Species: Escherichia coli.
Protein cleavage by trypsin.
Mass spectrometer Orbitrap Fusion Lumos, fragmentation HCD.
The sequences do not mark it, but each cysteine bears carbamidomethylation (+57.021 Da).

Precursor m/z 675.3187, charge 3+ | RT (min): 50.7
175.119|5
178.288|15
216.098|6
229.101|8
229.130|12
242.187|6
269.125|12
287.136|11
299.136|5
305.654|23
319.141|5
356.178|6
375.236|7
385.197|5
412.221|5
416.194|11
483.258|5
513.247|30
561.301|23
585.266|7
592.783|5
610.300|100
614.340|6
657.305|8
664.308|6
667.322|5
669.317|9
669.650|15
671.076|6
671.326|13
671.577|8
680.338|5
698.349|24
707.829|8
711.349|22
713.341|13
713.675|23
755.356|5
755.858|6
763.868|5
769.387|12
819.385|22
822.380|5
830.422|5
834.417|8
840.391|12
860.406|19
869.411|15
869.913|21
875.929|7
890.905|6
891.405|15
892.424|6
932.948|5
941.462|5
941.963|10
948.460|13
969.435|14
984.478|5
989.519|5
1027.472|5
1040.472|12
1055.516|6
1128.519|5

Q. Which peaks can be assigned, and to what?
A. internal SQ = 216.098; b3-H2O = 269.125; b3 = 287.136; internal PSN = 299.136; y5++ = 305.654; y2 = 319.141; y6++ = 356.178; internal PSNI = 412.221; y3 = 416.194; internal PSNIA = 483.258; y4 = 513.247; b6 = 585.266; y5 = 610.300; precursor-H2O+++ = 669.317; precursor-NH3+++ = 669.650; b7-H2O = 680.338; b7 = 698.349; y6 = 711.349; b8 = 769.387; y7-H2O = 822.380; y7 = 840.391; y16-H2O++ = 860.406; y16++ = 869.411; y16++ iso1 = 869.913; y8 = 969.435; b10 = 984.478; y9 = 1040.472; b11 = 1055.516

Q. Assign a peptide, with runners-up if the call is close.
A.
* ASQPSNIASQAEETPPPHY	99%